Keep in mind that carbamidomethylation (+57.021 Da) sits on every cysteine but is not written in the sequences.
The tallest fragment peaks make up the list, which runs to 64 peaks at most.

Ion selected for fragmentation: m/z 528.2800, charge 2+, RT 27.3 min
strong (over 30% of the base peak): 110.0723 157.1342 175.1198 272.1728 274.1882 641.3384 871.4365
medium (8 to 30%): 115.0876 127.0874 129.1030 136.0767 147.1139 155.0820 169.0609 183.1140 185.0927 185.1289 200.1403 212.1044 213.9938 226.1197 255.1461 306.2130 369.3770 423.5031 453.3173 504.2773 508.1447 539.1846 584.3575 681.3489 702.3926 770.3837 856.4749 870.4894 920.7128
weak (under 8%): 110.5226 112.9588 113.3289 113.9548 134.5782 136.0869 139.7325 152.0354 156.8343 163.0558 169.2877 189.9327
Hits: {"AITEHTEVR": "99%"}
Elemental formula: C44H74N14O16; Calculated mass: 1054.5407 Da; Error: +4.5 ppm; Intensity explained: 46%; From protein: Abnormal spindle-like microcephaly-associated protein (ASPM, Q8IZT6); Location: 589-597; Organism: Homo sapiens; Observed mass: 1054.545 Da; Stretches of unproven order: A1-I2, T6-E7
Ion assignments: 110.0723 imm H, 157.1342 a2, 175.1198 y1, 185.1289 b2, 274.1882 y2, 504.2773 y4, 641.3384 y5, 770.3837 y6, 871.4365 y7

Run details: Organism(s): Homo sapiens. Fragmentation type: HCD.